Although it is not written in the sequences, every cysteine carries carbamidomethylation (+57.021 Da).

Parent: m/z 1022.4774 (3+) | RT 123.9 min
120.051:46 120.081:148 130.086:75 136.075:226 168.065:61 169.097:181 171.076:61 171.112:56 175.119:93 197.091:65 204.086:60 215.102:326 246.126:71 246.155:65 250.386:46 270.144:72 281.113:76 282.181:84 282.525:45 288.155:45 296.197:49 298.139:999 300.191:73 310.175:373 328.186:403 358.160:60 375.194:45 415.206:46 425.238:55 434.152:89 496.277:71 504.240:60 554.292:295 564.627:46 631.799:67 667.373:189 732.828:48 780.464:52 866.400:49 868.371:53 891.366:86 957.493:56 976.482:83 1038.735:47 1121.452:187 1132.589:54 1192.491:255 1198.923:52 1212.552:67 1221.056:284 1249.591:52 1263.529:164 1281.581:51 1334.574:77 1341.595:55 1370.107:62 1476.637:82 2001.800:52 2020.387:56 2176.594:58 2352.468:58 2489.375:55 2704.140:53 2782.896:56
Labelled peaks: y1+ at 175.119, y2+ at 246.155, y3+ at 375.194, y4+ at 504.240, y7+ at 891.366, y9+ at 1121.452, y10+ at 1192.491, y11+ at 1263.529, y12+ at 1334.574, y14+ at 1476.637, y26++ at 1221.056, b2+ at 215.102, b3+ at 328.186, b4+ at 425.238, b5+ at 496.277, b2-H2O+ at 197.091, b3-H2O+ at 310.175, a3+ at 300.191, LPA internal at 282.181, PAE internal at 298.139
Top candidate: [Acetyl]-ATLPAEPSAGPAAGGEAVAAAAATEEEEEEAR (confidence 0.90)
Chemical formula: C127H201N35O53; Mass error: -0.2 ppm; Explained intensity: 54%; Bonds covered: 15 of 31; Protein match: Homeobox protein SIX5 (SIX5, Q8N196); Residues: 2-33; Organism: Homo sapiens; Observed mass: 3064.410 Da

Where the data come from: The sample material stems from Homo sapiens. Recorded for this sample: method: strong cation exchange fractionation; extract: strong cation exchange peptide fraction; fraction: SCX fraction 2. The digestion used trypsin. Fragmentation was done with HCD.